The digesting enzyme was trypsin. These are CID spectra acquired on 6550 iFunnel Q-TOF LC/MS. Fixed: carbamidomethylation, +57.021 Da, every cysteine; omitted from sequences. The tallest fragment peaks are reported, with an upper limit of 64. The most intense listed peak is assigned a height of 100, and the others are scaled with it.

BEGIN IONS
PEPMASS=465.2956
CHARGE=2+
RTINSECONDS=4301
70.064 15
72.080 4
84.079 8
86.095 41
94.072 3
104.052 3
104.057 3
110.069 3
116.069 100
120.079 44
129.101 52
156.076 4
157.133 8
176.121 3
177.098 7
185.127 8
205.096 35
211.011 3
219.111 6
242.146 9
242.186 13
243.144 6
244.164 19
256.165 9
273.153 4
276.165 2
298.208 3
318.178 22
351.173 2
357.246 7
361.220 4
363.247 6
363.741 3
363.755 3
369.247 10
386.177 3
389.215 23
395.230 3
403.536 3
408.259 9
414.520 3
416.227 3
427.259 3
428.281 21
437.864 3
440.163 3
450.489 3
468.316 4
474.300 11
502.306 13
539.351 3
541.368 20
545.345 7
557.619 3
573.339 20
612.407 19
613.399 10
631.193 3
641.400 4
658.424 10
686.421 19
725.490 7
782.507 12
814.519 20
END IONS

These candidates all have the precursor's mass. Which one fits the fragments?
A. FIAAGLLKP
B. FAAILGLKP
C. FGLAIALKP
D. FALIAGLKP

FGLAIALKP, choice C. Series b and y, matched ions: 7 for A, 8 for B, 16 for C and 8 for D.

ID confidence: 99%
Peak annotations: {"Imm-P": 70.064, "Imm-K-NH3": 84.079, "Imm-L/I": 86.095, "y1": 116.069, "Imm-F": 120.079, "int(LA-CO)": 157.133, "a2": 177.098, "int(LA)": 185.127, "b2": 205.096, "int(LK)": 242.186, "y2": 244.164, "int(AIA)": 256.165, "b3": 318.178, "y3": 357.246, "a4": 361.220, "y7 2+": 363.247, "int(LAIA)": 369.247, "b4": 389.215, "y4": 428.281, "b5": 502.306, "y5": 541.368, "a6": 545.345, "b6": 573.339, "y6": 612.407, "a7": 658.424, "b7": 686.421, "y7": 725.490, "y8": 782.507, "b8": 814.519}